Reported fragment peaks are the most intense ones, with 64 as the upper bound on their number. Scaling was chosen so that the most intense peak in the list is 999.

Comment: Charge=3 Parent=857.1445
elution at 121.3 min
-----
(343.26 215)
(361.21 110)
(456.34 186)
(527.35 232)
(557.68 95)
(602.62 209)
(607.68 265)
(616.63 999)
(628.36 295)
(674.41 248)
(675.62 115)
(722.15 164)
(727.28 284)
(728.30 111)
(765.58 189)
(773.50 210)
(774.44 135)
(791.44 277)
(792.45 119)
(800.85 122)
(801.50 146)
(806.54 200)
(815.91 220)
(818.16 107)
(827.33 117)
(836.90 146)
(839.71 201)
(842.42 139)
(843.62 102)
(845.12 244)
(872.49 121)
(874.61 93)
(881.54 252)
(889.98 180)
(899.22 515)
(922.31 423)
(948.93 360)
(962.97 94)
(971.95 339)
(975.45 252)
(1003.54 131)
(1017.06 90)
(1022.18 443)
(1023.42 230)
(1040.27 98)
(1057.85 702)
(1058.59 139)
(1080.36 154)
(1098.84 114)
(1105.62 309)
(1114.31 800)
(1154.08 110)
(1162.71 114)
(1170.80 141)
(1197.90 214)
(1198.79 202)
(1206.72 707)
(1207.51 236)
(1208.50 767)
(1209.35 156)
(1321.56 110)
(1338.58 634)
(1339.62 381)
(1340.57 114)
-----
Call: (tmt)-LLAFVTK(tmt)PNSALESC(cam)SFAR [confident, 99%]
Mods: a TMT 6/10/11-plex tag on the N-terminus, a TMT 6/10/11-plex tag on K7 and carbamidomethylation on C15
Calculated mass: 2568.4140 Da
Mass error: -0.9 ppm
Matched intensity: 48%
Protein: Ran GTPase-activating protein 1 (RANGAP1, P46060)
Protein positions: 559-577
Organism: Homo sapiens
Observed mass: 2568.412 Da
Order not fixed by the main ion series: P8-N9, L12-E13, S14-F17, A18-R19
Fragment matches: 343.26 (b1); 456.34 (b2); 527.35 (b3); 616.63 (b7(2+)); 674.41 (b4); 722.15 (b9(2+)); 727.28 (y6); 728.30 (y6 13C); 765.58 (b10(2+)); 773.50 (b5); 774.44 (b5 13C); 800.85 (b11(2+)); 874.61 (b6); 899.22 (y14(2+)); 922.31 (b13(2+)); 948.93 (y15(2+)); 1022.18 (y16(2+)); 1040.27 (y9); 1057.85 (y17(2+)); 1114.31 (y18(2+)); 1162.71 (b17(2+)); 1338.58 (y12); 1339.62 (y12 13C)

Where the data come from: Sample origin: Homo sapiens. Conditions of this sample: fraction: 18. Enzyme: trypsin. The instrument was Orbitrap Fusion Lumos, and the fragmentation method was CID. The fragment scans are low resolution (about ±0.5 m/z).